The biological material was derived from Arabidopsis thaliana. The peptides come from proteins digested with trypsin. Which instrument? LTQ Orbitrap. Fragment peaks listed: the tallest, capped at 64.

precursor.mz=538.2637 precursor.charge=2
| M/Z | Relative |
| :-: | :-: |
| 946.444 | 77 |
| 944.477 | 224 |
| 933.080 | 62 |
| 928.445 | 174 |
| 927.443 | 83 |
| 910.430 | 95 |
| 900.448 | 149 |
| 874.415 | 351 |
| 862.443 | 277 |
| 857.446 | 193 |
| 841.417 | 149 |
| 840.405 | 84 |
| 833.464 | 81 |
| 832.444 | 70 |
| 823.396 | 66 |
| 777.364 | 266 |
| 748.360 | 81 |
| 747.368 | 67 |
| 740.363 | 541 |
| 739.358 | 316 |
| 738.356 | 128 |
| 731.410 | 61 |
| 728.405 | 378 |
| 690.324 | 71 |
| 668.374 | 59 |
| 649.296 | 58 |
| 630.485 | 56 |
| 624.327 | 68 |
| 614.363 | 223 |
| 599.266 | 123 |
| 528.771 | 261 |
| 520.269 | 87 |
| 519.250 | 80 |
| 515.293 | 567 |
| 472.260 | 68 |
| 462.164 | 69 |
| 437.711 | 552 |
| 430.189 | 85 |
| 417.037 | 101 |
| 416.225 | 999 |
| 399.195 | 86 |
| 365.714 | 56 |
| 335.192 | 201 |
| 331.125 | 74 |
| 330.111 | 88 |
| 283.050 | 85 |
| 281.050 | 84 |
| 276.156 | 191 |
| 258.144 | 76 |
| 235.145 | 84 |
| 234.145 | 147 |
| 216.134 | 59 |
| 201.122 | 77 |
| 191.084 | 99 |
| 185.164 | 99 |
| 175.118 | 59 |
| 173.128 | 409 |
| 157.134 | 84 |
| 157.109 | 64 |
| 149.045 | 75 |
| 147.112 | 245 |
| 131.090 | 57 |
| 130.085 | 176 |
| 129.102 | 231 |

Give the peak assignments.
157.109: y1-H2O; 175.118: y1; 191.084: a2; 330.111: b3-H2O; 331.125: internal-SEN; 399.195: y4-NH3; 416.225: y4; 430.189: internal-SENV; 462.164: b4; 515.293: y5; 614.363: y6; 728.405: y7; 857.446: y8; 927.443: y9-NH3; 944.477: y9

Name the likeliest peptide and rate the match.
MSENVVPSGR (confident)

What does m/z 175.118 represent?
That's y1 at m/z 175.118, in other words the last residue (R), charge 1+.

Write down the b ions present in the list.
b4.

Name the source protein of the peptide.
Phototropin-1 (PHOT1, O48963), residues 375 to 384; number of other genes with the same peptide: 3.